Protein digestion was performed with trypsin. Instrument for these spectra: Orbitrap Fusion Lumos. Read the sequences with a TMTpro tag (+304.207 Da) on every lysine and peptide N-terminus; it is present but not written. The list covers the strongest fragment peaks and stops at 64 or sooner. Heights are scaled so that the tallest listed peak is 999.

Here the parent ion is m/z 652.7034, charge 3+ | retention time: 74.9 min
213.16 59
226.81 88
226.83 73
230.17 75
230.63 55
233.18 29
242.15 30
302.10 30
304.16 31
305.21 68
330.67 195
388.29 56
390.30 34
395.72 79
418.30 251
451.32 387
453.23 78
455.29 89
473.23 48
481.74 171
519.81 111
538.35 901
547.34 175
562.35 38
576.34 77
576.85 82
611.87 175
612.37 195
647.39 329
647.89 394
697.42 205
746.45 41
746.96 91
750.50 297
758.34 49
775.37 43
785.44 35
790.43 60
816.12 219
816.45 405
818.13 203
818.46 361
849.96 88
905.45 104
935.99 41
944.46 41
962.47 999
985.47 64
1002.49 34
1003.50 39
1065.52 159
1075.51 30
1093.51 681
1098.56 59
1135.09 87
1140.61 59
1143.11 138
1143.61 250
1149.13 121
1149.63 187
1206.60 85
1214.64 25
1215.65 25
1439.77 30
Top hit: IENEN[Deamidated]GMIVLSK [secure, 99%]
Mods: deamidation on N5
Elemental formula: C73[13C]14H148N16[15N]4O27S
Calculated monoisotopic mass: 1955.0895 Da
Mass error: -0.6 ppm
Share of listed intensity explained: 45%
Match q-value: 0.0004
Measured neutral mass: 1955.088 Da
Residues the ladder does not order: N3-E4, V9-L10
Peak identities: 213.16 (internal IV), 302.10 (internal EN[Deamidated]G), 305.21 (tag ion), 390.30 (a1), 418.30 (b1), 451.32 (y1), 538.35 (y2), 547.34 (b2), 750.50 (y4), 790.43 (b4), 905.45 (b5), 944.46 (b6-H2O), 962.47 (b6), 1065.52 (a7), 1075.51 (b7-H2O), 1093.51 (b7), 1206.60 (b8)